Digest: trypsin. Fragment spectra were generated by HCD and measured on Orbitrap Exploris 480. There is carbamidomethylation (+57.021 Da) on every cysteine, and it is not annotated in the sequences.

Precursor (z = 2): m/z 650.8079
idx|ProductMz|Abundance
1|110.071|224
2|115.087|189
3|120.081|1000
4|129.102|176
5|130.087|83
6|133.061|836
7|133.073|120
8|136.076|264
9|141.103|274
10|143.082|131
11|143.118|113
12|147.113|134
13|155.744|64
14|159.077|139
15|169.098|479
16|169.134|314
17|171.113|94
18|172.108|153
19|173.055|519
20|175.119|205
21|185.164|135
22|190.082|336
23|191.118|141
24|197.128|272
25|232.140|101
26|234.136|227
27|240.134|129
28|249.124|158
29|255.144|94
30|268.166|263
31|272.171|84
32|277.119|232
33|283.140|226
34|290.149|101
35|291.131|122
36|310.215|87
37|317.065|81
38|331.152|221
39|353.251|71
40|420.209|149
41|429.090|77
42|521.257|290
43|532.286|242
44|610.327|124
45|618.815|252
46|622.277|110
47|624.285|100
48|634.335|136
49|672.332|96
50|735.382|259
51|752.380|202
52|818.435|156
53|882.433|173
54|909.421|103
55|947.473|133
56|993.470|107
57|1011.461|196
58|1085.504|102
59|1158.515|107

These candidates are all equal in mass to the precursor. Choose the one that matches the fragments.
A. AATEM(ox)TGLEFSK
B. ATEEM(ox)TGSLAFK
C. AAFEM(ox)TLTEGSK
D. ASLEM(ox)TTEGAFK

Option: C; peptide: AAFEM(ox)TLTEGSK.

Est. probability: 99%
Annotated peaks: 115.087 a2 | 120.081 imm. F | 129.102 y1-H2O | 130.087 y1-NH3 | 143.082 b2 | 147.113 y1 | 290.149 b3 | 420.209 y4 | 521.257 y5 | 634.335 y6 | 735.382 y7 | 882.433 y8 | 993.470 y9-H2O | 1011.461 y9 | 1158.515 y10